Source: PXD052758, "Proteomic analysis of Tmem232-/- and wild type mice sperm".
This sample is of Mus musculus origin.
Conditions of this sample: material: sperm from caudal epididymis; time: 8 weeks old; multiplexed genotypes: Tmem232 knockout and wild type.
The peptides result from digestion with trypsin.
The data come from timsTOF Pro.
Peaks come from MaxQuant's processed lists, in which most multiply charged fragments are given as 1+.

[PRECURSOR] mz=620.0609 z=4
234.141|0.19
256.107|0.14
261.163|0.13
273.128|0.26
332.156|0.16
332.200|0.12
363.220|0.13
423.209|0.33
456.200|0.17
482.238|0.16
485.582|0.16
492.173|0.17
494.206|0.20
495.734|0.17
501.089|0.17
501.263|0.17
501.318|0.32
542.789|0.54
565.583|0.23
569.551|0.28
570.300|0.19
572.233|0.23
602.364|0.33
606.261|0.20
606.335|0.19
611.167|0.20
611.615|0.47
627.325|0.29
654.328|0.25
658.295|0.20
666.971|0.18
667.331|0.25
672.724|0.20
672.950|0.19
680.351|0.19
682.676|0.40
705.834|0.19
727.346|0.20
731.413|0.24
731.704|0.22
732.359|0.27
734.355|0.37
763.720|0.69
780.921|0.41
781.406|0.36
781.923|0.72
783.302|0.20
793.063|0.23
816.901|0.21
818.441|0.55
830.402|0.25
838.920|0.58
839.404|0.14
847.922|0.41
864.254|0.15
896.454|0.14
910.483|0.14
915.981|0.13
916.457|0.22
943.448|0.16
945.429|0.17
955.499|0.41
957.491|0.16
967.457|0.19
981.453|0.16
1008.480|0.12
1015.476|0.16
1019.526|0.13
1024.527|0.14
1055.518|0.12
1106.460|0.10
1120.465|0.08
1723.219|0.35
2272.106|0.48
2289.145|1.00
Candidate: TSPFLTHQVFNSYHSETNLVR, strong
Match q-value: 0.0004
Source protein: Glycine dehydrogenase (decarboxylating), mitochondrial (Gldc, Q91W43)
Location: 521-541
Residues whose order the peaks leave open: T1-S2, P3-Y13, N18-R21
Explained peaks: 501.318 y4 | 602.364 y5 | 731.413 y6 | 763.720 y19³⁺ | 818.441 y7 | 830.402 b14²⁺ | 955.499 y8 | 2272.106 y19-NH3 | 2289.145 y19